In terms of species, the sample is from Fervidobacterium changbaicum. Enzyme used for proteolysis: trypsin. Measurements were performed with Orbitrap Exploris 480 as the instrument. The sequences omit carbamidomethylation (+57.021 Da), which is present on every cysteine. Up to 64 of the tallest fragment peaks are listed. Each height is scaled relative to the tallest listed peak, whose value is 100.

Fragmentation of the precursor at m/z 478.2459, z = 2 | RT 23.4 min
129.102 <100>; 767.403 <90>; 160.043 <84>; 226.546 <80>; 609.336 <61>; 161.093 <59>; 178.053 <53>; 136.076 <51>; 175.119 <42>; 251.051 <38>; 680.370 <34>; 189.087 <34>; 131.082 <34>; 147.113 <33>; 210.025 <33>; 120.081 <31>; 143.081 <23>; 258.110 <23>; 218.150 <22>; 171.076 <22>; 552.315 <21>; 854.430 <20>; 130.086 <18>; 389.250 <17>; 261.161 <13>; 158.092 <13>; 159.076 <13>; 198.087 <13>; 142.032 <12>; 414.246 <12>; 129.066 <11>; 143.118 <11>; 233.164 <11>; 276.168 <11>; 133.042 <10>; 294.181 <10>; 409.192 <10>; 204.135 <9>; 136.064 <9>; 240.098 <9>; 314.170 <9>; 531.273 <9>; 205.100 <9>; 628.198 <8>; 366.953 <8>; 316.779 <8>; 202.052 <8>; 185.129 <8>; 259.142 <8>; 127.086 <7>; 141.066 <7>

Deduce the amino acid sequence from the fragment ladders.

The precursor at m/z 478.2459 with charge 2+ has a neutral mass of 954.477 Da.

Starting from water plus a proton (19.018), the y series reads from the C-terminus:
y1 175.119: +156.101 = R
y2 276.168: +101.049 = T
y3 389.250: +113.082 = L/I
y4 552.315: +163.065 = Y
y5 609.336: +57.021 = G
y6 680.370: +71.034 = A
y7 767.403: +87.033 = S
y8 854.430: +87.027 = S
Interval from the last y ion to the full peptide (MH+): 101.05 = T

Result: TSSAGYLTR, 954.477 Da (calculated). Caveat: nothing in these steps tells L from I.

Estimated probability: 0.99
Annotation:
y1 175.12
y2 276.17
y3 389.25
y4 552.32
y5 609.34
y6 680.37
y7 767.40
y8 854.43
b2 189.09
y1-NH3 158.09
y2-NH3 259.14
b2-H2O 171.08
b3-H2O 258.11
a2 161.09
Imm-Y 136.08